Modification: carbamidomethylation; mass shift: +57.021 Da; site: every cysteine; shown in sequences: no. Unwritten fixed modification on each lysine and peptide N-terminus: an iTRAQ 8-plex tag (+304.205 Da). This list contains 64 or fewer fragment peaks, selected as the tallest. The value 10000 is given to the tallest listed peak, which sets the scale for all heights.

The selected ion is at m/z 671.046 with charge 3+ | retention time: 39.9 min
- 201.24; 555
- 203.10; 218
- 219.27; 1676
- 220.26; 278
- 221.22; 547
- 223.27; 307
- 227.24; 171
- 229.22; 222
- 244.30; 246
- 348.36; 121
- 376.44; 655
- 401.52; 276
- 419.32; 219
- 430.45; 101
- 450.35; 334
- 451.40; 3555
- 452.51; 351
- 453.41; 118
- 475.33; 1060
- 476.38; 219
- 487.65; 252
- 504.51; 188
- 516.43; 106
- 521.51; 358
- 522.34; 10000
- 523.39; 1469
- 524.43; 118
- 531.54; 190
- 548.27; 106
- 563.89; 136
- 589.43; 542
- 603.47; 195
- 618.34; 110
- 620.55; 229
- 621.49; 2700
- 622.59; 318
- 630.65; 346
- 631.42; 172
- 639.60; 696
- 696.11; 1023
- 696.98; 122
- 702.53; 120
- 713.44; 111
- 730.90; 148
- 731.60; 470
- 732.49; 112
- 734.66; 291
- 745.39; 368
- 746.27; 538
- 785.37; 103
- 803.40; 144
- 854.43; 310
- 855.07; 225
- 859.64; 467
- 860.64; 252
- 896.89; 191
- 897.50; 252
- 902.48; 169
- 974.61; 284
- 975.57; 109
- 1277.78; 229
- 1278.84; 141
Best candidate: AVNAAQDSTDLVAK
ID confidence: very strong, 99%
Competing matches: none
Mods: only the fixed ones | Intensity explained: 71% | Protein match: T-complex protein 1 subunit alpha (Tcp1, P28480) | Location: 453-466 | Measured neutral mass: 2010.116 Da | Peptide ends: one end was not made by the enzyme | Residues whose order the peaks leave open: S8-D10
Identified fragments: 376.44 b1 | 451.40 y1 | 452.51 y1 13C | 475.33 b2 | 476.38 b2 13C | 522.34 y2 | 523.39 y2 13C | 589.43 b3 | 621.49 y3 | 622.59 y3 13C | 639.60 b10++ | 696.11 b11++ | 731.60 b5 | 732.49 b5 13C | 734.66 y4 | 745.39 b12++ | 859.64 b6 | 860.64 b6 13C | 974.61 b7 | 975.57 b7 13C | 1277.78 b10 | 1278.84 b10 13C

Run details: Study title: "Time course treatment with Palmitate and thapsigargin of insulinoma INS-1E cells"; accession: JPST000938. The sample comes from Rattus rattus. The sample: material: INS-1E insulinoma cells; strain: INS-1E. Proteins were proteolysed with trypsin. Setup: LTQ Orbitrap Velos, CID. MS2 resolution: low (0.5 m/z tolerance).